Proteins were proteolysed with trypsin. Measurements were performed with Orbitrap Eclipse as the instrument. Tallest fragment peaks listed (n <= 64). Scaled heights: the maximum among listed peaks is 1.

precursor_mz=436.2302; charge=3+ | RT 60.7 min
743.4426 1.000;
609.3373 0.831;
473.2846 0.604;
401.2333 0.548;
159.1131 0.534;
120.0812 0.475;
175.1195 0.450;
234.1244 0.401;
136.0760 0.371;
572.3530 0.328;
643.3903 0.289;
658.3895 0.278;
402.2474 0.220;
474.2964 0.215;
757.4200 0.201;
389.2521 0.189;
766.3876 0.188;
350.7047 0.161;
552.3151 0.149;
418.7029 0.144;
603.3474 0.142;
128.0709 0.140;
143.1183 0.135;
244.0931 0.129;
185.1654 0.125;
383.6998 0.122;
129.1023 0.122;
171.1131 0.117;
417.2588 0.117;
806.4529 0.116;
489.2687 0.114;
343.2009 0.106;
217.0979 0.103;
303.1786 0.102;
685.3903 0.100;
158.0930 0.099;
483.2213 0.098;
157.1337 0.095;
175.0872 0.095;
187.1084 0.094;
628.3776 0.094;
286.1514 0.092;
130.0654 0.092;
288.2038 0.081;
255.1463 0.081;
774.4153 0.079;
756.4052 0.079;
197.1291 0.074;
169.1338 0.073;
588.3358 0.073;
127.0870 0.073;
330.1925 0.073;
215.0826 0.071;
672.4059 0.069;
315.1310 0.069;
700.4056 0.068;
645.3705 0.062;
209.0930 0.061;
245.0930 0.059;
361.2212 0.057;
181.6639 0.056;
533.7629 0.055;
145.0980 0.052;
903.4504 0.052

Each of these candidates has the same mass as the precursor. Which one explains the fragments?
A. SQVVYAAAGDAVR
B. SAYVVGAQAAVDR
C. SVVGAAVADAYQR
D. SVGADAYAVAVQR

Answer D: SVGADAYAVAVQR.

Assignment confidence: 99%
Peak annotations:
473.2846,y4
159.1131,a2
175.1195,y1
136.0760,immonium Y
572.3530,y5
643.3903,y6
402.2474,y3
244.0931,int(GAD)
806.4529,y7
303.1786,y2
158.0930,y1-NH3
483.2213,b6-H2O
187.1084,b2
286.1514,y2-NH3
315.1310,int(GADA)
Likely also present: LGPELSVR, charge 2, m/z 435.76; its peaks: b2 171.1131, y3 361.2212, y5 603.3474, y6 700.4056, y7 757.4200